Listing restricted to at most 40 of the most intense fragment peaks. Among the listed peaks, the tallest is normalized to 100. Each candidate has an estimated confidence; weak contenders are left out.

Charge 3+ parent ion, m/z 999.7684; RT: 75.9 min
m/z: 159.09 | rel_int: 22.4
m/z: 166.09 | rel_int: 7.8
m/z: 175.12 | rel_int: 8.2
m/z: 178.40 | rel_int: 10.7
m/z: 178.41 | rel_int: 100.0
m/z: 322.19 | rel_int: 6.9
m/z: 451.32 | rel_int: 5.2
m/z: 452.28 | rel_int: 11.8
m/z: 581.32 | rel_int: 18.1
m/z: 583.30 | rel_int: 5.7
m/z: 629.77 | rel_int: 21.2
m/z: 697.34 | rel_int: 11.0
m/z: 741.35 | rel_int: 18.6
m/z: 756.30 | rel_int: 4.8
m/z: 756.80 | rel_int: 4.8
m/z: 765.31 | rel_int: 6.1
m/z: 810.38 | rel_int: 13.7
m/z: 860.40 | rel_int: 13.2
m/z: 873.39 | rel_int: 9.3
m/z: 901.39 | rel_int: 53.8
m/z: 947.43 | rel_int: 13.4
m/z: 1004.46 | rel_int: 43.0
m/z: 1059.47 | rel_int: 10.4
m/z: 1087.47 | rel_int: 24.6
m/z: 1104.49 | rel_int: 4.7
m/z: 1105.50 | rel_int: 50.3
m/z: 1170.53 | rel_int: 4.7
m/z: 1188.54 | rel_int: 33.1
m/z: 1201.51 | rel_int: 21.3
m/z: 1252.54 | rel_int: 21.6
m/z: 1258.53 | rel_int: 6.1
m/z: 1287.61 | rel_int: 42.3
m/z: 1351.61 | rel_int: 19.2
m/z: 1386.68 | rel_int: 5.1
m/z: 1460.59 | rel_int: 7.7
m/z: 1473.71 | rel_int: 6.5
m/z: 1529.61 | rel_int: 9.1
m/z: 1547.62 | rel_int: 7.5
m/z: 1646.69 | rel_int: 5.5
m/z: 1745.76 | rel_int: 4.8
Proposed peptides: {"[TMTpro]-FEC[Carbamidomethyl]C[Carbamidomethyl]WNGSDSVVM[Oxidation]TGSYNNFFR": "secure"}
Formula: C124[13C]7H186N32[15N]2O41S3 | Calculated monoisotopic mass: 2996.2852 Da | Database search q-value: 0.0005 | From protein: Serine/threonine-protein phosphatase 2A 55 kDa regulatory subunit B alpha isoform (PPP2R2A, P63151) | Taxon: Homo sapiens | Stretches of unproven order: S8-D9, N19-F20
Peak assignments: [(159.09, "imm(W)"), (175.12, "y1"), (322.19, "y2"), (452.28, "b1"), (581.32, "b2"), (583.30, "y4"), (697.34, "y5"), (741.35, "b3"), (860.40, "y6"), (873.39, "a4"), (901.39, "b4"), (947.43, "y7"), (1004.46, "y8"), (1059.47, "a5"), (1087.47, "b5"), (1105.50, "y9"), (1188.54, "y10-CH4SO"), (1201.51, "b6"), (1252.54, "y10"), (1258.53, "b7"), (1287.61, "y11-CH4SO"), (1351.61, "y11"), (1386.68, "y12-CH4SO"), (1460.59, "b9"), (1473.71, "y13-CH4SO"), (1529.61, "b10-H2O"), (1547.62, "b10"), (1646.69, "b11"), (1745.76, "b12")]

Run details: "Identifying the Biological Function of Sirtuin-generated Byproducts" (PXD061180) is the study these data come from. The origin of the sample is Homo sapiens. Sample conditions: strain: HCT116; material: cell lysate; extract: soluble fraction after 48-58 °C heat gradient; multiplexed treatments: water control, O-acetyl-ADP-ribose, ADP-ribose, nicotinamide, NAD, AMP (1 mM each). Protease used: trypsin. The fragmentation method was HCD, and the measurements were made on Orbitrap Fusion Lumos.